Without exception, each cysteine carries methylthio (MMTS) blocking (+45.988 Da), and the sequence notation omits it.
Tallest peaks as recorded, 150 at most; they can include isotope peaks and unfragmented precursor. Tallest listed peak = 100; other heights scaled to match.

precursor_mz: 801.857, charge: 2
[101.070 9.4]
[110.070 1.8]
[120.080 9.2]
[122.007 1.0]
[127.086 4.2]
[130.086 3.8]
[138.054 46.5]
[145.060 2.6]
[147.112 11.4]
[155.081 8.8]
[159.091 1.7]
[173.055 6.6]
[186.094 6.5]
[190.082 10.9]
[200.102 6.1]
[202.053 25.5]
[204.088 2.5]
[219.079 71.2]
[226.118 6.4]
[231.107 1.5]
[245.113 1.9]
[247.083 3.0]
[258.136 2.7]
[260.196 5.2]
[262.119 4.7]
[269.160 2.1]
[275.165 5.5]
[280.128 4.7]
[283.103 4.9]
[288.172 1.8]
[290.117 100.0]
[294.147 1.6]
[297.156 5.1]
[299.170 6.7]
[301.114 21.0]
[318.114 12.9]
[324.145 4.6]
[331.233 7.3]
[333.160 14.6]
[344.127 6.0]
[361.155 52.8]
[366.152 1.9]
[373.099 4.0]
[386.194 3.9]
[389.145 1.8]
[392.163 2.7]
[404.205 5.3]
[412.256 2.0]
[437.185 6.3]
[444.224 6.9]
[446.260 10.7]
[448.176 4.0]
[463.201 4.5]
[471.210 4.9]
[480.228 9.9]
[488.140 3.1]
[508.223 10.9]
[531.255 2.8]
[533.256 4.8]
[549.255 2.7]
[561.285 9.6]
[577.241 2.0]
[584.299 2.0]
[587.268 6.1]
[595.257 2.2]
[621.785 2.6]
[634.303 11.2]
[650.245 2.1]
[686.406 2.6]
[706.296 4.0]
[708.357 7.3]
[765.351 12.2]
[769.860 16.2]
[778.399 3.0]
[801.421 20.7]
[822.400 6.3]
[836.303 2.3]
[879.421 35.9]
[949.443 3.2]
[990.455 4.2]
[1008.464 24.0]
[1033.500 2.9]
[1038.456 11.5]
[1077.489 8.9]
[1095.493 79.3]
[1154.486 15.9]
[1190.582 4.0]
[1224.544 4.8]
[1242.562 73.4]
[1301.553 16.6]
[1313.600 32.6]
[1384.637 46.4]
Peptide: AM(+15.99)AAFSEGNFDDALK
Assignment confidence: high
Backbone bonds with an ion: 13 of 14 | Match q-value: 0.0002 | Protein: TPR_REGION domain-containing protein (HPBE_LOCUS4711, A0A183FEC1) | Protein positions: 121-135 | Protein's organism: Heligmosomoides polygyrus | Observed mass: 1601.699 Da | Order not fixed by the main ion series: A1-M2
Fragment annotation: [(120.080, "immonium F"), (130.086, "y1-NH3"), (147.112, "y1"), (155.081, "b2-CH4SO"), (219.079, "b2"), (226.118, "b3-CH4SO"), (260.196, "y2"), (262.119, "a3"), (283.103, "internal EGN-H2O"), (290.117, "b3"), (297.156, "b4-CH4SO"), (301.114, "internal EGN"), (331.233, "y3"), (333.160, "a4"), (361.155, "b4"), (437.185, "internal M(+15.99)AAF"), (444.224, "b5-CH4SO"), (446.260, "y4"), (480.228, "a5"), (508.223, "b5"), (531.255, "b6-CH4SO"), (561.285, "y5"), (577.241, "b6-H2O"), (595.257, "b6"), (621.785, "y11++"), (708.357, "y6"), (769.860, "precursor-CH4SO++"), (822.400, "y7"), (879.421, "y8"), (990.455, "y9-H2O"), (1008.464, "y9"), (1077.489, "y10-H2O"), (1095.493, "y10"), (1224.544, "y11-H2O"), (1242.562, "y11"), (1313.600, "y12"), (1384.637, "y13")]

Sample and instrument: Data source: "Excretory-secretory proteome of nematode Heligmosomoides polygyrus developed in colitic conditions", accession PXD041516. Species sampled: Heligmosomoides polygyrus bakeri. Sample conditions: material: excretory-secretory products; time: L4 stage (6 days post infection). Digested with trypsin. MS instrument: LTQ Orbitrap Elite.